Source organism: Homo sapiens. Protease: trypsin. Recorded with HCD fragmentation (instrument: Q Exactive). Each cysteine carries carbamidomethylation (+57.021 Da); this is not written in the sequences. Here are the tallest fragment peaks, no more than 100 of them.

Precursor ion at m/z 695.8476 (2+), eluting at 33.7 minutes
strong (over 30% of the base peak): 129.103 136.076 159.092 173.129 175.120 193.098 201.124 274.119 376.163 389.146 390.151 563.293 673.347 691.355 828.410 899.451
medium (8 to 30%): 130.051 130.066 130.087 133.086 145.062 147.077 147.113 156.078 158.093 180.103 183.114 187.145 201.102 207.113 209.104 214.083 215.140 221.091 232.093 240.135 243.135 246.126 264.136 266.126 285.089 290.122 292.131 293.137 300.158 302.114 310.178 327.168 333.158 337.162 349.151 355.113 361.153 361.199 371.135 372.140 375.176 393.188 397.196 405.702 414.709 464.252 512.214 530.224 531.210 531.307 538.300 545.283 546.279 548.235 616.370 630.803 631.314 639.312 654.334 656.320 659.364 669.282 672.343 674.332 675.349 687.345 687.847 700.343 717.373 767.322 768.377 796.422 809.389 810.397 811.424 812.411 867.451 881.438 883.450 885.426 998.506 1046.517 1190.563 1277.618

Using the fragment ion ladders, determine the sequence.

From precursor m/z 695.8476 and charge 2+, the neutral mass comes to 1389.681 Da.

y ladder as read from the C-terminus, with water plus a proton (19.018) as the base:
y1 175.120: +156.102 = R
y ion 393.188: +218.068 = a gap that may be A + M(+15.99), or M + S (this step gives no order)
y ion 691.355: +298.167 = a stretch that the mass alone does not identify
y ion 899.451: +208.096 = a gap that may be A + H (this step gives no order)
y ion 1046.517: +147.066 = F
y ion 1190.563: +144.046 = a gap that may be G + S (this step gives no order)
How far from the last y ion to MH+? 200.12 = a gap that may be L/I + S, or T + V (this step gives no order)

The b ions, taken from the N-terminus, build up from a proton (1.007):
b2 201.124: +200.117 = a gap that may be L/I + S, or T + V (this step gives no order)
b ion 563.293: +362.169 = a stretch that the mass alone does not identify
b ion 700.343: +137.050 = H
b ion 828.410: +128.067 = Q
b ion 885.426: +57.016 = G
b ion 998.506: +113.080 = L/I
Difference between MH+ less water and the last b ion: 374.17 = a stretch that the mass alone does not identify

b 563.293 plus y 899.451 differs from the neutral mass plus two protons by 71.05 = A

Partial sequence: (200.117 Da)(144.046 Da)FAHQGL(218.068 Da)R. Mass does not tell L from I, so L stands for either.

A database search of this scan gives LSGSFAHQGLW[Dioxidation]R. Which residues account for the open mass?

200.117: LS, 200.116 by calculation
144.046: GS, 144.053 by calculation
218.068: W[Dioxidation], 218.069 by calculation
Peptide mass: 1389.679 Da (calculated).

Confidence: strong
Peak assignments: [(175.120, "y1"), (828.410, "b8"), (563.293, "b6"), (159.092, "imm. W"), (691.355, "y5"), (899.451, "y7"), (274.119, "int(GSF-H2O)"), (201.124, "b2"), (173.129, "a2"), (376.163, "y2-NH3"), (810.397, "b8-H2O"), (375.176, "y2-H2O"), (674.332, "y5-NH3"), (1046.517, "y8"), (639.312, "y11++"), (1190.563, "y10"), (885.426, "b9"), (240.135, "b3-H2O"), (545.283, "b6-H2O"), (414.709, "b8++"), (232.093, "int(SGS)"), (700.343, "b7"), (630.803, "y11-NH3++"), (1277.618, "y11"), (998.506, "b10"), (687.847, "precursor-NH3++ 13C"), (393.188, "y2"), (158.093, "y1-NH3"), (214.083, "int(SGS-H2O)"), (687.345, "precursor-NH3++"), (183.114, "b2-H2O"), (292.131, "int(GSF)"), (337.162, "int(AHQ)"), (327.168, "b4-H2O"), (405.702, "b8-H2O++")]